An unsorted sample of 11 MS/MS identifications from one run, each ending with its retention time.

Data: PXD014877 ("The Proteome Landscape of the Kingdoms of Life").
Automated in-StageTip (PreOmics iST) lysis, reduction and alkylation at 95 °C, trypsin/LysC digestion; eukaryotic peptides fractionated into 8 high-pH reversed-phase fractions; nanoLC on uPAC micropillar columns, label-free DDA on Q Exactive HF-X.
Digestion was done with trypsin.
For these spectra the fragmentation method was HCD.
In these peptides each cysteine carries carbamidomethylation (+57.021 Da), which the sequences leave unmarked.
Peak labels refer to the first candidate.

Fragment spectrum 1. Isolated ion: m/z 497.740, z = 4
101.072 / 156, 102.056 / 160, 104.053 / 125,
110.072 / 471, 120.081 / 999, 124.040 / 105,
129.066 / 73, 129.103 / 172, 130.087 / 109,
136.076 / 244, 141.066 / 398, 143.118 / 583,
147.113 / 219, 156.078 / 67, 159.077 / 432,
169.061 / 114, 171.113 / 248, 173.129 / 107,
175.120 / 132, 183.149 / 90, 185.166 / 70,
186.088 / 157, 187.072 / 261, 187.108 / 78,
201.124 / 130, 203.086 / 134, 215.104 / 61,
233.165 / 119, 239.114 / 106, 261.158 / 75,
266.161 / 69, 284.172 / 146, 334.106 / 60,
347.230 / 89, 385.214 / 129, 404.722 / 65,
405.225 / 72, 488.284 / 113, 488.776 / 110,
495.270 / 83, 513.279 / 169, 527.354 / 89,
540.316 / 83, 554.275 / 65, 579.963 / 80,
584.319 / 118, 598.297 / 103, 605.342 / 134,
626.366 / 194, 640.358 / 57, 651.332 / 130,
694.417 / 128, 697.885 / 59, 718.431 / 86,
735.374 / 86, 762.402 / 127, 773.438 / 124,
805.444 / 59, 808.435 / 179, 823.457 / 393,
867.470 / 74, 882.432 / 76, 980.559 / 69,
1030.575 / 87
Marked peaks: y1 +K (147.11), y2 +H (284.17), y3 +T (385.21), y4 +Q (513.28), y5 +L (626.37), y6 +F (773.44), y9 +GSL (1030.58), y10^2+ +H (584.32), y13^2+ +DLQ (762.40), b2 +GE (187.07), b3 +M(ox) (334.11), y1-H2O (129.10), y1-NH3 (130.09), y2-H2O (266.16), y4-H2O (495.27), b2-H2O (169.06), a2 (159.08), SL-CO internal (173.13), SL internal (201.12), LF-CO internal (233.17), TH internal (239.11), LF internal (261.16), imm(Q) (101.07), imm(E) (102.06), imm(M) (104.05), imm(H) (110.07), imm(F) (120.08)
Candidates:
- GEM(ox)MDLQHGSLFLQTHK | 0.85
- GEMM(ox)DLQHGSLFLQTHK | 0.15
Eluted at 105.7 min

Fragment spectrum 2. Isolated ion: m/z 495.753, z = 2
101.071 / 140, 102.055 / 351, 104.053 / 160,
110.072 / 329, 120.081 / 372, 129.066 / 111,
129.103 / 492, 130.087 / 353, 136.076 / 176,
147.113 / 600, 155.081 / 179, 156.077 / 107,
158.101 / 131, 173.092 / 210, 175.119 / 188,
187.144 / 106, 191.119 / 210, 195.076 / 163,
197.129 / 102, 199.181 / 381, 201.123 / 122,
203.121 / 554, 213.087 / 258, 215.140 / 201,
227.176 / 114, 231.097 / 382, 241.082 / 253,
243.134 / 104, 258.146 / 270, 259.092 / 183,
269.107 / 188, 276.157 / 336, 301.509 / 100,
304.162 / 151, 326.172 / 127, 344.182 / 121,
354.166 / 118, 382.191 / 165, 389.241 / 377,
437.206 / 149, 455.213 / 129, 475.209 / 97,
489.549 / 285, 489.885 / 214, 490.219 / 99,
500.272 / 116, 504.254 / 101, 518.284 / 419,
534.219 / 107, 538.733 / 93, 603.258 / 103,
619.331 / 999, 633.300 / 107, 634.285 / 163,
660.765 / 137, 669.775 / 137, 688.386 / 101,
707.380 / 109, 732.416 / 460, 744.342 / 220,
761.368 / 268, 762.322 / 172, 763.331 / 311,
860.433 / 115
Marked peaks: y1 +K (147.11), y2 +E (276.16), y3 +I (389.24), y4 +E (518.28), y5 +T (619.33), y6 +L (732.42), b2 +EE (259.09), y1-H2O (129.10), y1-NH3 (130.09), y2-H2O (258.15), y4-H2O (500.27), b2-H2O (241.08), b3-H2O (354.17), b4-H2O (455.21), a1 (102.06), a2 (231.10), a3 (344.18)
Candidates:
- EELTEIEK | 0.99
Eluted at 59.8 min

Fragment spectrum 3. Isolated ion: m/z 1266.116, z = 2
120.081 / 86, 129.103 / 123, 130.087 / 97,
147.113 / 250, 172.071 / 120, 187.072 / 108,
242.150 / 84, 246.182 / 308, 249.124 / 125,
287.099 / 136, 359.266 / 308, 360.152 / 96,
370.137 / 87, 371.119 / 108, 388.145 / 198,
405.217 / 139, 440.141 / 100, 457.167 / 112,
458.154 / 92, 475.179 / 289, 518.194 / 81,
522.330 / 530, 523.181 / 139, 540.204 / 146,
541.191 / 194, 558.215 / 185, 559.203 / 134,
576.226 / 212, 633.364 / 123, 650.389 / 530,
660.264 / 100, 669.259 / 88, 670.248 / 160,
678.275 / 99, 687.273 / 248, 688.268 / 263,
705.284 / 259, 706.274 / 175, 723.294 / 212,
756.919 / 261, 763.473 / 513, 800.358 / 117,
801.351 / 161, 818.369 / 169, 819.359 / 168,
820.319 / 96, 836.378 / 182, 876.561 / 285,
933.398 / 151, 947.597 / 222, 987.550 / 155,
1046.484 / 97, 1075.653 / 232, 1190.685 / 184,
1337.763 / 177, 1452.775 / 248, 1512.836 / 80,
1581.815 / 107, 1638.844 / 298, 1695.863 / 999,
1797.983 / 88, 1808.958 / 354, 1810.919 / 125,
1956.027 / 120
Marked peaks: y1 +K (147.11), y2 +V (246.18), y3 +I (359.27), y4 +Y (522.33), y5 +Q (650.39), y6 +L (763.47), y7 +L (876.56), y8 +A (947.60), y9 +Q (1075.65), y10 +D (1190.69), y11 +F (1337.76), y12 +D (1452.78), y13 +E (1581.82), y14 +G (1638.84), y15 +G (1695.86), y16 +L (1808.96), y17 +F (1956.03), b4 (360.15), b5 +D (475.18), b6 +T (576.23), b7 +F (723.29), b8 +L (836.38), y1-H2O (129.10), y1-NH3 (130.09), y5-NH3 (633.36), b5-H2O (457.17), b5-NH3 (458.15), b6-H2O (558.22), b6-NH3 (559.20), b7-H2O (705.28), b7-NH3 (706.27), b8-H2O (818.37), b8-NH3 (819.36), b10-NH3 (933.40), NG internal (172.07), GE internal (187.07), LQ internal (242.15), TF internal (249.12), NGD internal (287.10), TNGD internal (388.15), LQY internal (405.22), imm(F) (120.08)
Candidates:
- STNGDTFLGGEDFDQALLQYIVK | 0.99
Eluted at 174.9 min

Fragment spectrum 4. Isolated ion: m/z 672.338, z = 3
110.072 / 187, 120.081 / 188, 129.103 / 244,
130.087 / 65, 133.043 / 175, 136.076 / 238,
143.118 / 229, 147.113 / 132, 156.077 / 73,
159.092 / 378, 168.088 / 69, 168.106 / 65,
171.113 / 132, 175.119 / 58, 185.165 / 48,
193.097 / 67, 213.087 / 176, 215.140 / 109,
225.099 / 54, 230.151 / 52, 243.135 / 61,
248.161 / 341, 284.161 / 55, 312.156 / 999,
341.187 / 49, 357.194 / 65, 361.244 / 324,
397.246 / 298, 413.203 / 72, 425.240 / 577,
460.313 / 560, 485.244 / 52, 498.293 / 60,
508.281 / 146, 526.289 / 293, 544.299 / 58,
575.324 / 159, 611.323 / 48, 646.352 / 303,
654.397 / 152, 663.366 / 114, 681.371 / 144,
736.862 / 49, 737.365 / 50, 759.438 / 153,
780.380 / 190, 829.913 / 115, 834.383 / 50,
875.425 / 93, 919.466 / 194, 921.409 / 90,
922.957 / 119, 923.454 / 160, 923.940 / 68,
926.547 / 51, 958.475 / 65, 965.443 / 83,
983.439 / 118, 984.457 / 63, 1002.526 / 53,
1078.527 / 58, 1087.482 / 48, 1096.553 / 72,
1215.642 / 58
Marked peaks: y1 +K (147.11), y5 (575.32), y6 +A (646.35), y7 +L (759.44), y8 +C (919.47), y13^2+ (736.86), y14^2+ +S (780.38), y15^2+ +V (829.91), y16^2+ +W (922.96), y17^2+ +A (958.48), b2 +VA (171.11), b3 +W (357.19), b10 (1096.55), y1-H2O (129.10), y1-NH3 (130.09), b9-H2O (965.44), b10-H2O (1078.53), a2 (143.12), imm(H) (110.07), imm(C(cam)) (133.04), imm(W) (159.09), y13^2+ 13C (737.37), y16^2+ 13C (923.45)
Candidates:
- VAWVSHDSTLCLADANKK | 0.99
Eluted at 93.0 min

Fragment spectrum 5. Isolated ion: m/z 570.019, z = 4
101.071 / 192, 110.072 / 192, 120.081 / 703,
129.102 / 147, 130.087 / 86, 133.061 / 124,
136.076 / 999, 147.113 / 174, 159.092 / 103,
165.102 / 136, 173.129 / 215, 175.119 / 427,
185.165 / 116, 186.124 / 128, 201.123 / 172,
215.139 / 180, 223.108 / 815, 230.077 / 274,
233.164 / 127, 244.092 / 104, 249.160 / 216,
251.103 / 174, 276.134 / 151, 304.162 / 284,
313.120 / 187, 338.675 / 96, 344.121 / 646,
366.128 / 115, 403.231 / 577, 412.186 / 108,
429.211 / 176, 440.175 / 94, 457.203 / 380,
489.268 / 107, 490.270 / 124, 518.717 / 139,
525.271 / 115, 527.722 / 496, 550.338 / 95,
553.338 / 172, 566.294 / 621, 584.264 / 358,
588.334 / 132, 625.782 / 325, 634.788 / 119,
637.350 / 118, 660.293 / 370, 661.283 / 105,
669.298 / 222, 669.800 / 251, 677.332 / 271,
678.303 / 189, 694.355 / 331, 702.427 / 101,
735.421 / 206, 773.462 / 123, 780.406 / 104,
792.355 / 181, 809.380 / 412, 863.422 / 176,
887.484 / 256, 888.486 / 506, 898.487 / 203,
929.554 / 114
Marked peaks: y1 +R (175.12), y2 +E (304.16), y3 +V (403.23), y4 +Y (566.29), y5 +Q (694.36), y6 +D (809.38), b2 +FQ (276.13), b9^2+ (527.72), b10^2+ +L (584.26), b11^2+ +T (634.79), b12^2+ +S (678.30), b14^2+ +LD (792.36), y5-NH3 (677.33), y5-H2O^2+ (338.68), b9-H2O^2+ (518.72), b11-H2O^2+ (625.78), b12-H2O^2+ (669.30), SL-CO internal (173.13), SL internal (201.12), LT internal (215.14), DQ internal (244.09), imm(Q) (101.07), imm(H) (110.07), imm(F) (120.08), imm(Y) (136.08), b12-H2O^2+ 13C (669.80)
Candidates:
- FQSSHHESNLTSLDQYVER | 0.99
Eluted at 96.1 min

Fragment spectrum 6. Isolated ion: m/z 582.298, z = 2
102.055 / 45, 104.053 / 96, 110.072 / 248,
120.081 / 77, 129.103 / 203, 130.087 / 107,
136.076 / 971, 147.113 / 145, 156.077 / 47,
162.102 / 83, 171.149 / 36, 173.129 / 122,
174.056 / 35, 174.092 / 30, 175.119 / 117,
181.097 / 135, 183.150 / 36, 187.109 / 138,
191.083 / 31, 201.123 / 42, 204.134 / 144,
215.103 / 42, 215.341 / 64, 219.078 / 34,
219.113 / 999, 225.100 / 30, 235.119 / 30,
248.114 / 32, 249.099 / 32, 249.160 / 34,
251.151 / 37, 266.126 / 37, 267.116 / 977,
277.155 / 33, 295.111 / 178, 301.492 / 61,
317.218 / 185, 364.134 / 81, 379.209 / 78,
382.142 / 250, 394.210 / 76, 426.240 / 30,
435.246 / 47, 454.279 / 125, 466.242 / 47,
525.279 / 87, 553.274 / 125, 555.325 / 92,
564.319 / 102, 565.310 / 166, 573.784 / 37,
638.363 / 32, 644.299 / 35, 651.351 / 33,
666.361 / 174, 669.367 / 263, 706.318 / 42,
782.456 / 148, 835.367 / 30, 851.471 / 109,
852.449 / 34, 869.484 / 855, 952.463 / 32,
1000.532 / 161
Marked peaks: y1 +K (147.11), y2 +G (204.13), y3 +L (317.22), y4 +H (454.28), y5 +T (555.33), y6 +N (669.37), y7 +I (782.46), y8 +S (869.48), y8^2+ (435.25), y9 +M (1000.53), b2 +YM (295.11), b3 +S (382.14), y1-H2O (129.10), y1-NH3 (130.09), y2-NH3 (187.11), y6-H2O (651.35), y8-H2O (851.47), y8-NH3 (852.45), y8-H2O^2+ (426.24), b3-H2O (364.13), a2 (267.12), precursor-NH3^2+ (573.78), SI-CO internal (173.13), MS-CO internal (191.08), SI internal (201.12), MS internal (219.08), HL internal (251.15), INTH internal (466.24), imm(M) (104.05), imm(H) (110.07), imm(Y) (136.08)
Candidates:
- YMSINTHLGK | 0.99
Eluted at 73.5 min

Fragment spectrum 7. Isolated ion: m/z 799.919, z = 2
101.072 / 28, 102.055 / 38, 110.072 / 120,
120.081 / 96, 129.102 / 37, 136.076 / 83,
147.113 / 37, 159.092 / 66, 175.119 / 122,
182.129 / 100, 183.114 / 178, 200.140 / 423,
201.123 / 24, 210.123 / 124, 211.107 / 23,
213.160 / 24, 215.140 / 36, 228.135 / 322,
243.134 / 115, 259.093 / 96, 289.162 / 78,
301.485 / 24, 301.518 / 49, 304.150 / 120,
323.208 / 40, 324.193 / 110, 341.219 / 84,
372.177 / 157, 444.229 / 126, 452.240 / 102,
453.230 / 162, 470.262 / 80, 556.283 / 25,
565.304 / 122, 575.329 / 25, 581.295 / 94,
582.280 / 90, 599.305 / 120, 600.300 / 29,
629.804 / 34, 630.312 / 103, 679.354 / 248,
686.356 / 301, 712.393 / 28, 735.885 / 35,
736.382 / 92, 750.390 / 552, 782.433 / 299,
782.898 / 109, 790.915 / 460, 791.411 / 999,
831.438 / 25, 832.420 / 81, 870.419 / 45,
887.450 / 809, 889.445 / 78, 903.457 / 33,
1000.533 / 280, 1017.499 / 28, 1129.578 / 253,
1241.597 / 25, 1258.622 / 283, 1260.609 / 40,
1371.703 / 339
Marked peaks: y1 +R (175.12), y2 +N (289.16), y4 +LY (565.30), y5 +N (679.35), y6 +A (750.39), y7 +H (887.45), y7^2+ (444.23), y8 +I (1000.53), y9 +E (1129.58), y10 +E (1258.62), y11 +L (1371.70), y11^2+ (686.36), y12^2+ +V (735.89), b2 +QV (228.14), b3 +L (341.22), b4 +E (470.26), b5 +E (599.31), b6 +I (712.39), y7-NH3 (870.42), y9-H2O^2+ (556.28), y10-NH3 (1241.60), b2-H2O (210.12), b2-NH3 (211.11), b3-H2O (323.21), b3-NH3 (324.19), b5-H2O (581.30), b5-NH3 (582.28), b7-H2O (831.44), b7-NH3 (832.42), b8-NH3 (903.46), b9-NH3 (1017.50), a1 (101.07), a2 (200.14), precursor-H2O^2+ (790.92), precursor-NH3^2+ (791.41), VL internal (213.16), LE-CO internal (215.14), LE internal (243.13), EE internal (259.09), LEE internal (372.18), imm(E) (102.06), imm(H) (110.07), imm(Y) (136.08)
Candidates:
- QVLEEIHANLYNR | 0.99
Eluted at 103.1 min

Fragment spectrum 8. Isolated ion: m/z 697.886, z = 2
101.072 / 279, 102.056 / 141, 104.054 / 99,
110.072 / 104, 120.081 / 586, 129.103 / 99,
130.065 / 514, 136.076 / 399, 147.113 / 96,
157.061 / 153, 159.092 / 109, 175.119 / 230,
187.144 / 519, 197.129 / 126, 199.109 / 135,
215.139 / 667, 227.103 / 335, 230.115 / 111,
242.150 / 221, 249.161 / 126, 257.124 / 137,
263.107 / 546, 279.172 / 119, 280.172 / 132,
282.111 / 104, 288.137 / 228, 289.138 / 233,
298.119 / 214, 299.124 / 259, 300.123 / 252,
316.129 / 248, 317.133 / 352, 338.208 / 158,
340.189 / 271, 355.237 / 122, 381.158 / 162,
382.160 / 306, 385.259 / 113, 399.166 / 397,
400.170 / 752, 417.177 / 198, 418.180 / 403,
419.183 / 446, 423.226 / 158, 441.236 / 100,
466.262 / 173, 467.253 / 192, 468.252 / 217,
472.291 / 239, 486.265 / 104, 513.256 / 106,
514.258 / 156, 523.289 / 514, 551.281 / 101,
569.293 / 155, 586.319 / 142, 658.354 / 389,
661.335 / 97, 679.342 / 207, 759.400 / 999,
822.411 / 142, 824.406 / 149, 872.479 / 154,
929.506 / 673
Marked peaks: y1 +R (175.12), y3 +PL (385.26), y4 +S (472.29), y6 +GE (658.35), y7 +T (759.40), y8 +I (872.48), y9 +G (929.51), b3 +(pyro)-QLL (338.21), b4 +Q (466.26), b5 +G (523.29), a2 (197.13), LLQ internal (355.24), imm(Q) (101.07), imm(E) (102.06)
Candidates:
- (pyro)-QLLQGITGESPLR | 0.99
Eluted at 169.2 min

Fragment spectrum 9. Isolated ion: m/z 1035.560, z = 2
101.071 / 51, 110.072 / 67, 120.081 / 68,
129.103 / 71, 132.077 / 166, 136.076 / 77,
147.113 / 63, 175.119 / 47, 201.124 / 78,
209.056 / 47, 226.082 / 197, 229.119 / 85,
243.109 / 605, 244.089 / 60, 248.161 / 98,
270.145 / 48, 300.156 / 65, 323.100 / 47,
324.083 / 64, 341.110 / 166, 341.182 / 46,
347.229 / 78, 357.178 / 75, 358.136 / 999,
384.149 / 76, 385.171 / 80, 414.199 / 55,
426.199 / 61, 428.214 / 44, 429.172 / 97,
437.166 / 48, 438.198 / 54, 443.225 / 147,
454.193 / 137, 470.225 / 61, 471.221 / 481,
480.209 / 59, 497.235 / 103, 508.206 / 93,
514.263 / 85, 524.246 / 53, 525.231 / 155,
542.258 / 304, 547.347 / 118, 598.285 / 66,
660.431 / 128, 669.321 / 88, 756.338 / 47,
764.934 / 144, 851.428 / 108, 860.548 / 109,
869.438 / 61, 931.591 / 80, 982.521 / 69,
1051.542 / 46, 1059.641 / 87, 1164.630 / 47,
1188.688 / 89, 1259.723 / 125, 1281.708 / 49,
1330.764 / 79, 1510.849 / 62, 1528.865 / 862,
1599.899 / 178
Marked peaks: y1 +K (147.11), y2 +T (248.16), y3 +V (347.23), y5 +SL (547.35), y6 +L (660.43), y8 +SI (860.55), y9 +A (931.59), y10 +Q (1059.64), y11 +E (1188.69), y12 +A (1259.72), y13 +A (1330.76), y15 +PT (1528.87), y15^2+ (764.93), y16 +A (1599.90), b2 +NQ (243.11), b3 +D (358.14), b4 +L (471.22), b5 +A (542.26), y1-H2O (129.10), y15-H2O (1510.85), b2-NH3 (226.08), b3-NH3 (341.11), b4-NH3 (454.19), b5-H2O (524.25), b5-NH3 (525.23), a4 (443.23), a5 (514.26), SI internal (201.12), DL internal (229.12), APT internal (270.15), DLA internal (300.16), APTA internal (341.18), QDL internal (357.18), QDLA internal (428.21), PTAAE internal (470.23), PTAAEQ internal (598.29), imm(Q) (101.07)
Candidates:
- NQDLAPTAAEQASILSLVTK | 0.99
Eluted at 173.6 min

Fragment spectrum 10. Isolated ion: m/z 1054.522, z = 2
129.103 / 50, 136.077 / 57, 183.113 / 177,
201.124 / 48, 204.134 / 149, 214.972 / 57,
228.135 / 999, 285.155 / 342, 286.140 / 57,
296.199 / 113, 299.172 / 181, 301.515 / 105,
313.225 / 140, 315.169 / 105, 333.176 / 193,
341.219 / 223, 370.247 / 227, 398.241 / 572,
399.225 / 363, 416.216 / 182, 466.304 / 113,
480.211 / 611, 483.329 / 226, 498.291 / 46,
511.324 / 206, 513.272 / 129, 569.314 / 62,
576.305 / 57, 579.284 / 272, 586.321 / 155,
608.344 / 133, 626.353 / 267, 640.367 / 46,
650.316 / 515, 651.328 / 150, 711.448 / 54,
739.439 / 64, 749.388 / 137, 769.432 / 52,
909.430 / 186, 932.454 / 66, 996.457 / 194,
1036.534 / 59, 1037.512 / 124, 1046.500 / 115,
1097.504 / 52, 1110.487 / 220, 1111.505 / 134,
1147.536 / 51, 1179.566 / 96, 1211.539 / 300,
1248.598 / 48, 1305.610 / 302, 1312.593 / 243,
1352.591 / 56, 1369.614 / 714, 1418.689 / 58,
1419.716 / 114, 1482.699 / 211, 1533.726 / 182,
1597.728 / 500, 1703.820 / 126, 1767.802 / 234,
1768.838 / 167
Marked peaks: y2 +GK (204.13), y3 +E (333.18), y4 +M(ox) (480.21), y5 +V (579.28), y6 +A (650.32), y7 +V (749.39), y8 +C (909.43), y9 +S (996.46), y10 +N (1110.49), y11 +T (1211.54), y12 +T (1312.59), y13 +G (1369.61), y14 +L (1482.70), y15 +D (1597.73), y17 +GI (1767.80), b3 +GAV (228.14), b4 +I (341.22), b5 +G (398.24), b6 +I (511.32), b7 +D (626.35), b8 +L (739.44), y1-H2O (129.10), y3-H2O (315.17), y4-CH4SO (416.22), y6-CH4SO (586.32), y10-CH4SO (1046.50), y12-CH4SO (1248.60), y13-CH4SO (1305.61), y13-NH3 (1352.59), y14-CH4SO (1418.69), y15-CH4SO (1533.73), y17-CH4SO (1703.82), y18-NH3^2+ (932.45), b7-H2O (608.34), a4 (313.23), a5 (370.25), a6 (483.33), GID internal (286.14), IGID internal (399.23)
Candidates:
- GAVIGIDLGTTNSCVAVM(ox)EGK | 0.99
Eluted at 134.6 min

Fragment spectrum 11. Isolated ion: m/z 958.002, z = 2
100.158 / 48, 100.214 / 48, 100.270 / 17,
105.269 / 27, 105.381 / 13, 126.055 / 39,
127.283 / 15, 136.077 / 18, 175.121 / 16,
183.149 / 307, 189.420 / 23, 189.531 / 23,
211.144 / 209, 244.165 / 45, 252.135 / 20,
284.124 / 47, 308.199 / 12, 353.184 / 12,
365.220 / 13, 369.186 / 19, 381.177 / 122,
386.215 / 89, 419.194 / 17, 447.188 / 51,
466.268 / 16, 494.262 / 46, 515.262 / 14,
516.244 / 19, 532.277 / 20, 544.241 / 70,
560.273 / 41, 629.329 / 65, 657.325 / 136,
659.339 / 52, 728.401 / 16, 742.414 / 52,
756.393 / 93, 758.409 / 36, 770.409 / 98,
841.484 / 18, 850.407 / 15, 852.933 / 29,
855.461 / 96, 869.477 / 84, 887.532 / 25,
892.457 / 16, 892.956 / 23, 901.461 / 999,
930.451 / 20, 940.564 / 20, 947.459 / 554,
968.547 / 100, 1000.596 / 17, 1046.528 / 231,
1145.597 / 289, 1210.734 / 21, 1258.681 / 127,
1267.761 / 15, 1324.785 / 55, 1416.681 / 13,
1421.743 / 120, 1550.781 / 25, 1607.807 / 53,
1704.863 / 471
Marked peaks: y1 +R (175.12), y3 +PN (386.22), y4 +E (515.26), y7 +STF (850.41), y8 +P (947.46), y9 +V (1046.53), y10 +V (1145.60), y11 +I (1258.68), y12 +Y (1421.74), y13 +E (1550.78), y14 +G (1607.81), y15 +P (1704.86), y15^2+ (852.93), y16^2+ +P (901.46), b2 +LP (211.14), b3 +P (308.20), b4 +G (365.22), b5 +E (494.26), b6 +Y (657.33), b7 +I (770.41), b8 +V (869.48), b9 +V (968.55), y3-NH3 (369.19), y16-H2O^2+ (892.46), a2 (183.15), a5 (466.27), a6 (629.33), a7 (742.41), a8 (841.48), PPG internal (252.14), PGE internal (284.12), PPGE internal (381.18), PGEY internal (447.19), PPGEY internal (544.24), PGEYI internal (560.27), PGEYIV internal (659.34), imm(Y) (136.08), y16-H2O^2+ 13C (892.96)
Candidates:
- LPPGEYIVVPSTFEPNR | 0.99
Eluted at 153.8 min